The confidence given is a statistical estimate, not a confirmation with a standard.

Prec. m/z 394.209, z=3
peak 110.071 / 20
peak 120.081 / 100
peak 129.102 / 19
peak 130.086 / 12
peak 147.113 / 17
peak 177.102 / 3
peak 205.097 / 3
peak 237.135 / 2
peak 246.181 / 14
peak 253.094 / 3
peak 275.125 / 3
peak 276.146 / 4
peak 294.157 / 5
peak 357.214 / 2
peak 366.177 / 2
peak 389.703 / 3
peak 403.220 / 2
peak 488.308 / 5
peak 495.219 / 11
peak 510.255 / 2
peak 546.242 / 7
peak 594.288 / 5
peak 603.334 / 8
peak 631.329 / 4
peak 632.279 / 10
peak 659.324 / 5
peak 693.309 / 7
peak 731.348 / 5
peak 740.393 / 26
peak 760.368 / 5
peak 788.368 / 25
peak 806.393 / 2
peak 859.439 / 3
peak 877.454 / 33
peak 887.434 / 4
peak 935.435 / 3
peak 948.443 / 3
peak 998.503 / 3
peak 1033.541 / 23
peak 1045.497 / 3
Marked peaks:
147.113	y(1)
246.181	y(2)
488.308	y(4)
603.334	y(5)
740.393	y(6)
877.454	y(7)
1033.541	y(9)
205.097	b(2)
693.309	b(6)
806.393	b(7)
935.435	b(8)
129.102	y(1)-H2O
130.086	y(1)-NH3
357.214	y(3)-H2O
859.439	y(7)-H2O
177.102	a(2)
237.135	internal-VH
253.094	internal-HD
275.125	internal-HH
294.157	internal-GVH
366.177	internal-HDL
495.219	internal-HDLE
110.071	Imm-H
120.081	Imm-F
Putative peptide: FGVHHDLEVK [99%]
Molecular formula: C54H81N15O15; Explained intensity: 78%; Order not fixed by the main ion series: none

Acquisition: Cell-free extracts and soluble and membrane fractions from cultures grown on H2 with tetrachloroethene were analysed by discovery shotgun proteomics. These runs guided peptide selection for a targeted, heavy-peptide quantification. The proteins had been digested by trypsin. Note that the instrument was Orbitrap Exploris 480.